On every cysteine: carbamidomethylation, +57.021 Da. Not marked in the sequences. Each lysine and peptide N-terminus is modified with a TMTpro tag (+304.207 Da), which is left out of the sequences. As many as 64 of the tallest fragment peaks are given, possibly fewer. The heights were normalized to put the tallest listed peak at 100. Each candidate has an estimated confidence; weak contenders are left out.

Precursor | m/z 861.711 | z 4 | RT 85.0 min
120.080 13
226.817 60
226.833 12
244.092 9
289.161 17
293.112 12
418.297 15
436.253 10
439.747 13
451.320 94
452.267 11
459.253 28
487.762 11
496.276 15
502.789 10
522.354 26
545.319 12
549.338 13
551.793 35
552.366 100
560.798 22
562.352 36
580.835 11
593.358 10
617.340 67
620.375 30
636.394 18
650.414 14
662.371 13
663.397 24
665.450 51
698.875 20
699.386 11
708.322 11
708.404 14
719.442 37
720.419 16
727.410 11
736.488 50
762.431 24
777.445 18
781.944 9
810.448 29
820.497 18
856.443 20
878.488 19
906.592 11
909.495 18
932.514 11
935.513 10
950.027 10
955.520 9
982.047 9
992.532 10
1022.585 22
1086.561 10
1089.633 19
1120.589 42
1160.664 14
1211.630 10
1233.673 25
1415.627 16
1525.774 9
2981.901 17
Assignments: 451.320 [y1]; 552.366 [y2]; 562.352 [b3]; 663.397 [b4]; 665.450 [y3]; 720.419 [b5]; 736.488 [y4]; 777.445 [b6]; 878.488 [b7]; 906.592 [y6]; 935.513 [b8]; 992.532 [b9]; 1120.589 [b10]; 1233.673 [b11]; 1525.774 [b13]
Assignment: SVATGGTGGQIYEYVVYGGSATDGLALTK, probability 0.99
PTMs: only the fixed ones | Chemical formula: C141[13C]14H245N33[15N]4O50 | Intensity explained: 37% | Backbone bonds with an ion: 15 of 28 | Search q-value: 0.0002 | Order not shown by the fragments: S1-A3, Y12-E13, Y14-D23, G24-L25

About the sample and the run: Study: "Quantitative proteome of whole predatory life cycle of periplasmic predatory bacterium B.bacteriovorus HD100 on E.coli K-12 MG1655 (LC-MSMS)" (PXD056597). The biological material was derived from Bdellovibrio bacteriovorus HD100. Recorded for this sample: strain: HD100 and K-12 MG1655; material: cell pellet; genotype: wild type; medium: Ca/HEPES buffer. Enzyme used for proteolysis: trypsin. What were the spectra measured on? Orbitrap Fusion Lumos.